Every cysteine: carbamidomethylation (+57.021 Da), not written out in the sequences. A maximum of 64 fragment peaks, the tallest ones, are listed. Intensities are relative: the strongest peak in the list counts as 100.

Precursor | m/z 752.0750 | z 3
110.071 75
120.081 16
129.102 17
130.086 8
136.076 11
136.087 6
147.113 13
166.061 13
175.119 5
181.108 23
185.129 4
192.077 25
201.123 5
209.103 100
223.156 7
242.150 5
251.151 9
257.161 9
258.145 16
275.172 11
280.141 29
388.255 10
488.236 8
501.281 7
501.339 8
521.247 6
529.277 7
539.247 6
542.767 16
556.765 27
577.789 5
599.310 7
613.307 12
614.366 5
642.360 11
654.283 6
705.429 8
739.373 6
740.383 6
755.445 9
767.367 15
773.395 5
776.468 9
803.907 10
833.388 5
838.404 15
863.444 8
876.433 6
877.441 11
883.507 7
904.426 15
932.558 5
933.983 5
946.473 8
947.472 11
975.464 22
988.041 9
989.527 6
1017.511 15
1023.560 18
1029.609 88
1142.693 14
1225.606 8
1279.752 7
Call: AHASTEGIAHHLPGVAGFLLQK, probability 99%
Formula: C102H160N30O28
Measured neutral mass: 2253.203 Da
Residues whose order the peaks leave open: A1-H2, S4-G7, G14-V15
Peak assignments: 110.071 immonium H, 120.081 immonium F, 129.102 y1-H2O, 130.086 y1-NH3, 147.113 y1, 181.108 a2, 185.129 internal IA, 209.103 b2, 223.156 internal HL-CO, 242.150 internal LQ, 251.151 internal HL, 257.161 y2-H2O, 258.145 y2-NH3, 275.172 y2, 280.141 b3, 388.255 y3, 488.236 b10++, 501.339 y4, 529.277 internal PGVAGF, 556.765 b11++, 613.307 b12++, 654.283 b7, 705.429 y6, 739.373 a8, 767.367 b8, 776.468 y7, 803.907 b17++, 838.404 b9, 877.441 b18++, 932.558 y9, 933.983 b19++, 947.472 a10, 975.464 b10, 988.041 y19++, 1023.560 y20++, 1029.609 y10, 1142.693 y11, 1225.606 b12, 1279.752 y12

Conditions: Cleavage enzyme: trypsin. These are HCD spectra acquired on Orbitrap Exploris 480.